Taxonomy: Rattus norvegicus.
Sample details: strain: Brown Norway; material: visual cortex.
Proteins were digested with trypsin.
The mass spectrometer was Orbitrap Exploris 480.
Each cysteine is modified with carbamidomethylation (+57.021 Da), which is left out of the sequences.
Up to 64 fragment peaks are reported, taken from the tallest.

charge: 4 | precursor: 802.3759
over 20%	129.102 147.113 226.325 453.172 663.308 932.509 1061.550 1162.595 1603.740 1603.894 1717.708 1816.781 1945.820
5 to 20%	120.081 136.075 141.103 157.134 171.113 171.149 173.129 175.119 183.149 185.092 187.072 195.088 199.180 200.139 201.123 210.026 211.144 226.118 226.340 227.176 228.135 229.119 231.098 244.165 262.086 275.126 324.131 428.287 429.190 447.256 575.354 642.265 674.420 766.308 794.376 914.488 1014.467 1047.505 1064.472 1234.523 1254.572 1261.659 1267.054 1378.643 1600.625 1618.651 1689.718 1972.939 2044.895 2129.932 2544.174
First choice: HGEEPLPSEEEHCSVVEVTEEEVKNSVK, probability 99%
PTMs: only the fixed ones | Theoretical neutral mass: 3205.4721 Da | Intensity explained: 60% | Backbone bonds with an ion: 17 of 27 | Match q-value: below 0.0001 | Protein match: Calcium/calmodulin-dependent protein kinase kinase 1 (Camkk1, P97756) | Taxon: Rattus norvegicus | Order not shown by the fragments: H1-G2, P5-L6, P7-E11, H12-C13, N25-V27
Interpreted peaks:
mz,ion
129.102,y1-H2O+
147.113,y1+
173.129,int. VT-CO
183.149,int. PL-CO
185.092,int. PS
187.072,int. GE
195.088,b2+
201.123,int. VT
211.144,int. PL
229.119,int. VE
231.098,int. TE
324.131,b3+
447.256,y4+
453.172,b4+
575.354,y5+
663.308,b6+
674.420,y6+
766.308,b13++
914.488,y8-H2O+
932.509,y8+
1061.550,y9+
1064.472,b19-H2O++
1162.595,y10+
1234.523,b11+
1261.659,y11+
1267.054,b22++
1600.625,b14-H2O+
1603.740,prec++
1618.651,b14+
1689.718,a15+
1717.708,b15+
1816.781,b16+
1945.820,b17+
2044.895,b18+
2544.174,y22+